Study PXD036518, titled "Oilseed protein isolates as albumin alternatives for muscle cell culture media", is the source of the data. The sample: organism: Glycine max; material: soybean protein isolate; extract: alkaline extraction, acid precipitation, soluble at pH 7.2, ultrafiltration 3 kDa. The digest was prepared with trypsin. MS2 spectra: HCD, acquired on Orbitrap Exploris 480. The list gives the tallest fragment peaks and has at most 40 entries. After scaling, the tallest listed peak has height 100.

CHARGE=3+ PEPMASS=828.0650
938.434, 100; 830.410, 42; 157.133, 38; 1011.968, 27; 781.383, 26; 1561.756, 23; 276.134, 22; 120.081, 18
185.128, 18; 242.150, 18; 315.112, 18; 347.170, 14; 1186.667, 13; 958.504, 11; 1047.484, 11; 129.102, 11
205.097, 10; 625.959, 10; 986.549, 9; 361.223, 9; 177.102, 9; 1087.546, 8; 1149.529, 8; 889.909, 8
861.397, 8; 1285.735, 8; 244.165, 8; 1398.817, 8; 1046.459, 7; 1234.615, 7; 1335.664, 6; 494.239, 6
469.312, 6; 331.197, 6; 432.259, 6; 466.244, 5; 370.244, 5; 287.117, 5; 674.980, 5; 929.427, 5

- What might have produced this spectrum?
  1. AIGFAFPGC(+57.02)PETFEKPQQQSSR, probability 99%

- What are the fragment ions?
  {"imm(F)": 120.081, "a2": 157.133, "internal GF-CO": 177.102, "b2": 185.128, "internal GF": 205.097, "b3": 242.150, "internal GFA": 276.134, "internal PGC(+57.02)": 315.112, "y13++": 781.383, "y7": 830.410, "y14++": 861.397, "y15++": 889.909, "y16-H2O++": 929.427, "y16++": 938.434, "y8": 958.504, "y17++": 1011.968, "y18++": 1047.484, "y9": 1087.546, "y20++": 1149.529, "y10": 1234.615, "y11": 1335.664, "y13": 1561.756}

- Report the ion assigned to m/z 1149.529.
  Assignment for m/z 1149.529: y20++, i.e. the last 20 residues (GFAFPGCPETFEKPQQQSSR), charge 2+.